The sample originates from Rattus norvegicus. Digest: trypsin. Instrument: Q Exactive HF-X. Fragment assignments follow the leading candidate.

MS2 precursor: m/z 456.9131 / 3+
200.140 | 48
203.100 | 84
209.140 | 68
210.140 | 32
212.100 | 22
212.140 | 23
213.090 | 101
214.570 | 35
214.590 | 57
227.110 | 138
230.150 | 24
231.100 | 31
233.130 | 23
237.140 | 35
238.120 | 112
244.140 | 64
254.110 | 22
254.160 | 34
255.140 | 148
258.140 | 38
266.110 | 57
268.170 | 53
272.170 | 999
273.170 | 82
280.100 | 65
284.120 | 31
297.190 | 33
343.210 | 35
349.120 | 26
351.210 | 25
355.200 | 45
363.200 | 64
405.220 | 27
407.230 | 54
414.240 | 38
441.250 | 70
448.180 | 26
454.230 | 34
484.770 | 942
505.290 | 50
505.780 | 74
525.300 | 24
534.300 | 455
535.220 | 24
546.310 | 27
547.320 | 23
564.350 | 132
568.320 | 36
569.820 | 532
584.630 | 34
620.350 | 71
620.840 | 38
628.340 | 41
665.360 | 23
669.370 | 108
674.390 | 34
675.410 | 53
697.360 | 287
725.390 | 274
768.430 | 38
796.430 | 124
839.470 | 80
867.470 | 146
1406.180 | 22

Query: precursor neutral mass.
The value is 1367.717 Da, the product of (m/z − 1.00728) and 3.

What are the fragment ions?
272.17: y2 +PR, 628.34: y6, 725.39: y7 +P, 363.20: y7++, 441.25: y8++ +R, 534.30: y10++ +VS, 569.82: y11++ +A, 620.35: y12++ +T, 231.10: b2 +ET, 484.77: b10++, 254.16: y2-H2O, 525.30: y10-H2O++, 213.09: b2-H2O, 284.12: b3-H2O, 203.10: a2, 244.14: int SR, 343.21: int VSR, 454.23: int PGLGE

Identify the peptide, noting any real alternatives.
ETAVSRPGLGEPR, very high